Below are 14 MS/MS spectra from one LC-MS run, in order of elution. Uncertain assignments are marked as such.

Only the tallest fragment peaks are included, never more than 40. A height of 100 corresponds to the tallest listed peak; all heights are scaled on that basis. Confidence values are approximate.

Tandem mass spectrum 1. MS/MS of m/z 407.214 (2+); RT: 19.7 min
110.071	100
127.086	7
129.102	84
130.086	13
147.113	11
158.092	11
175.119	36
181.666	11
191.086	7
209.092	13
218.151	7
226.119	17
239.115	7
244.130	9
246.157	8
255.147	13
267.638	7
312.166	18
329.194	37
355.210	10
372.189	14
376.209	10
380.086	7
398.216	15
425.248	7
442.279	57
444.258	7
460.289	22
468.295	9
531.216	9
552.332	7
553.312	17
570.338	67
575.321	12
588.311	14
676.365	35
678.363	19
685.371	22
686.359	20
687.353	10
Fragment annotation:
ion	m/z
y1	175.119
y2	246.157
y4	460.289
y5	575.321
y6	676.365
b2	239.115
y1-NH3	158.092
y3-H2O	329.194
y4-H2O	442.279
prec-H2O²⁺	398.216
imm H	110.071
First choice: HTDLTAR (probable, 85%); none of these (unlikely, 15%)
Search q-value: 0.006

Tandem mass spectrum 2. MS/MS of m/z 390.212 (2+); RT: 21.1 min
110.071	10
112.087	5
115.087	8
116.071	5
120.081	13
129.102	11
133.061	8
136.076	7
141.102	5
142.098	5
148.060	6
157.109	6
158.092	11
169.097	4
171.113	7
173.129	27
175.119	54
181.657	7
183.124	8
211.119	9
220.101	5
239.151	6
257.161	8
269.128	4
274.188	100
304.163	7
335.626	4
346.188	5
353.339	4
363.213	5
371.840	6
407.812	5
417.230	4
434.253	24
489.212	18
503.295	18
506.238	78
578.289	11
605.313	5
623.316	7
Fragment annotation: no ion series assigned
First choice: no confident match

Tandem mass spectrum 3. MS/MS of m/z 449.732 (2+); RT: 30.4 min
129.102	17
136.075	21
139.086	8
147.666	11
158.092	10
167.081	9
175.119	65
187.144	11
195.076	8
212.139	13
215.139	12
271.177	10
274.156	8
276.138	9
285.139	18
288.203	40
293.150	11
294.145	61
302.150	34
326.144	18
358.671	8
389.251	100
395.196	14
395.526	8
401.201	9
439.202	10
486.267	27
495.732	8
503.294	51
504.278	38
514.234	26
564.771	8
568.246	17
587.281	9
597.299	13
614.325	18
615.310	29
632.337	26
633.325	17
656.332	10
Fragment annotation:
ion	m/z
y1	175.119
y2	288.203
y4²⁺	293.150
y5	656.332
y1-NH3	158.092
y2-NH3	271.177
a2	215.139
First choice: ELAHC[+57.0215]LR (possible, 55%); none of these (possible, 45%)

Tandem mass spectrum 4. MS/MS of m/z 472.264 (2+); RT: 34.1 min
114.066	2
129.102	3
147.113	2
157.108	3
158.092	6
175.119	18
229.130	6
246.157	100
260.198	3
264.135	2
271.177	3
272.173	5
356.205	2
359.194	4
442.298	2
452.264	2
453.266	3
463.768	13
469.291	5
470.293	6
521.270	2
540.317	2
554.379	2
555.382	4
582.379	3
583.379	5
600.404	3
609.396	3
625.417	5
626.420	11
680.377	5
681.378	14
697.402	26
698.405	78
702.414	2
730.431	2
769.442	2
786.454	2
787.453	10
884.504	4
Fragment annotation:
ion	m/z
y1	147.113
y1-H2O	129.102
First choice: GPTGVIGTNK (unlikely, 30%); none of these (likely, 70%)

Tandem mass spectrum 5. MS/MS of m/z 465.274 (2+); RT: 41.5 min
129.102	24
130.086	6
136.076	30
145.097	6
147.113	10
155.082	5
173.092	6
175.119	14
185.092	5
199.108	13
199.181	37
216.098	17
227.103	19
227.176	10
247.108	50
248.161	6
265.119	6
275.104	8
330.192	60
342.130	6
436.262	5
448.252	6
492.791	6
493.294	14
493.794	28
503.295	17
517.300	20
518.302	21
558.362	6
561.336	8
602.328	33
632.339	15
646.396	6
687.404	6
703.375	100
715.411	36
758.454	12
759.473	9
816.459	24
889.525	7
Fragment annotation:
ion	m/z
y1	175.119
y4	503.295
y5	632.339
y6	703.375
y7	816.459
b2	227.176
a2	199.181
First choice: ILAETQVR (probable, 90%)
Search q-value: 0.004

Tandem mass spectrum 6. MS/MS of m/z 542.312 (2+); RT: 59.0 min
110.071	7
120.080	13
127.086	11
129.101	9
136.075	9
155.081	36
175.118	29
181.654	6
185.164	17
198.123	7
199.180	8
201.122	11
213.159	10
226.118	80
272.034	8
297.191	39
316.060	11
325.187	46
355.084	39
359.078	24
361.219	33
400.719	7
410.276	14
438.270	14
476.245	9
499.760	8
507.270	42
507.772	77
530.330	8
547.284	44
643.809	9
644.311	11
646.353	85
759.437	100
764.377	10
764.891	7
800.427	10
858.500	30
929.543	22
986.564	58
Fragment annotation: no ion series assigned
First choice: unknown

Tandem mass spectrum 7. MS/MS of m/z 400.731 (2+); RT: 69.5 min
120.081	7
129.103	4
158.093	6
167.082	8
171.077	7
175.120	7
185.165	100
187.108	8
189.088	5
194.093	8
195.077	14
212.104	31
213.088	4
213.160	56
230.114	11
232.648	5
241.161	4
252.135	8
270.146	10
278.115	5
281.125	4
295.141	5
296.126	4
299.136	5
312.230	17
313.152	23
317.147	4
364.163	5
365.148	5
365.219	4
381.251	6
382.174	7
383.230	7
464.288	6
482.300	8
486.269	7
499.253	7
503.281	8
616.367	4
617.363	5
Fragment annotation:
ion	m/z
y5	503.281
y1-H2O	129.103
First choice: SLPADGLK (possible, 50%); none of these (possible, 50%)

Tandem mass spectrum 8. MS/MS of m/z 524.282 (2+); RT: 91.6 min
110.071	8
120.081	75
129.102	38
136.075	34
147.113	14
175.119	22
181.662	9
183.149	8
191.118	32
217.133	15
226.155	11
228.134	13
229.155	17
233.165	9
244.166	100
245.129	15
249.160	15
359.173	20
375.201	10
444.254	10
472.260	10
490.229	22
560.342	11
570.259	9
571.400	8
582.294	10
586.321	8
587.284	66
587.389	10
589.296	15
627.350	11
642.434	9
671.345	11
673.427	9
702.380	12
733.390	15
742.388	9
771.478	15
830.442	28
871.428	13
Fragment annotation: no ion series assigned
First choice: no reliable match

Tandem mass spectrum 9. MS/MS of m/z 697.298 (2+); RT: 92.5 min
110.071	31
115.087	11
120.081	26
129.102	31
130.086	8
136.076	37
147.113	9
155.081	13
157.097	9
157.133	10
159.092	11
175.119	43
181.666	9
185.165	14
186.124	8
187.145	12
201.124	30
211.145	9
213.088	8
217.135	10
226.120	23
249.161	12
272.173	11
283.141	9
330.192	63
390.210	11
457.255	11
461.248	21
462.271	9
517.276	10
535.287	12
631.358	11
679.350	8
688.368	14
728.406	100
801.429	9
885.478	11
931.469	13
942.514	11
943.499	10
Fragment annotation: no ion series assigned
First choice: no reliable match

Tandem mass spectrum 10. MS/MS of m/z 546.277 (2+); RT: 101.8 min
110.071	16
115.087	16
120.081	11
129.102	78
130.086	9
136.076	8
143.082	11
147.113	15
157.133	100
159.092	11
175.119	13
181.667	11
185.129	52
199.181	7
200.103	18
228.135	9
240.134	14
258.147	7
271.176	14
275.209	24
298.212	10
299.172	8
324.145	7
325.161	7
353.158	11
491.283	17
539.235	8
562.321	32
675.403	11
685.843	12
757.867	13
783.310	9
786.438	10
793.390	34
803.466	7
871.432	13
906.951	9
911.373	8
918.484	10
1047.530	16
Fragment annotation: no ion series assigned
First choice: unknown

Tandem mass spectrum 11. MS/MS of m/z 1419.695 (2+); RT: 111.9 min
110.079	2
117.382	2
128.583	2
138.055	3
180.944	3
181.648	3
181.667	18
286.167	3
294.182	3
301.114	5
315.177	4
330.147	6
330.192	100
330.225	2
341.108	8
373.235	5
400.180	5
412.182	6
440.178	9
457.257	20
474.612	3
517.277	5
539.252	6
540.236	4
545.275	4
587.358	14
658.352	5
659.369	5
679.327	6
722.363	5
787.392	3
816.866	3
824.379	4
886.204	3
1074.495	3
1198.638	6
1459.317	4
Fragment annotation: no ion series assigned
First choice: no confident match

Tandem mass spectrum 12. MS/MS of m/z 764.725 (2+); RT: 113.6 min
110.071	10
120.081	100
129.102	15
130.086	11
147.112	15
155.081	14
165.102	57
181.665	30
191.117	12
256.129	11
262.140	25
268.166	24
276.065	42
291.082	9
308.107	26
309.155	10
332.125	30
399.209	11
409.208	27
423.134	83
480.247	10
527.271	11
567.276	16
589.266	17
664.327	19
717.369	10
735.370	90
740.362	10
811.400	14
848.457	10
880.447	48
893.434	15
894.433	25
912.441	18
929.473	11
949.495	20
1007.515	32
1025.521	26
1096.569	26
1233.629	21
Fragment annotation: no ion series assigned
First choice: no reliable match
A peptide near this m/z would explain some peaks: FC[+57.0215]DLPGIMQHFTIPASAFDK [z=3] - y1 147.112, y2 262.140, b2 308.107, y3 409.208, b3 423.134, y4 480.247, y5 567.276, y7 735.370, y8 848.457, y9 949.495, y10 1096.569, y11 1233.629

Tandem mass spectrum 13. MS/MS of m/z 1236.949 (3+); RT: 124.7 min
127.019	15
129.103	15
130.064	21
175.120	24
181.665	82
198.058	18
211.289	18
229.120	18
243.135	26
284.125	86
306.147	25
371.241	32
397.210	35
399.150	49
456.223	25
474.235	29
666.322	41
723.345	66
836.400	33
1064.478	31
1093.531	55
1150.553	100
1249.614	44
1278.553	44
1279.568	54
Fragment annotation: no ion series assigned
First choice: no confident match

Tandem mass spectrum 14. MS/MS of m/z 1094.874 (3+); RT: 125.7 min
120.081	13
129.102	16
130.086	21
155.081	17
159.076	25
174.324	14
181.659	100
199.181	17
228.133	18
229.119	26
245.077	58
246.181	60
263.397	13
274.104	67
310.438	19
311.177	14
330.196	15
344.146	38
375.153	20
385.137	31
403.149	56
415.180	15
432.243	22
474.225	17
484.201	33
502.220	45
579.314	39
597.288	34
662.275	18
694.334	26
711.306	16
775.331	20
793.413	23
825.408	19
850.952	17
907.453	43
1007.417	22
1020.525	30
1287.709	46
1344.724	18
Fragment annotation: no ion series assigned
First choice: unassigned

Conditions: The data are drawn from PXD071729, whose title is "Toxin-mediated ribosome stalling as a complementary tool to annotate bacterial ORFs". The sample derives from Mycobacterium tuberculosis H37Rv. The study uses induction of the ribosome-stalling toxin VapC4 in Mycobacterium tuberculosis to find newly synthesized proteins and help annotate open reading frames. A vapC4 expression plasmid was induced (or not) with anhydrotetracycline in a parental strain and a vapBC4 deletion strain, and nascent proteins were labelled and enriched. The protease used was trypsin. Measured on Orbitrap Eclipse.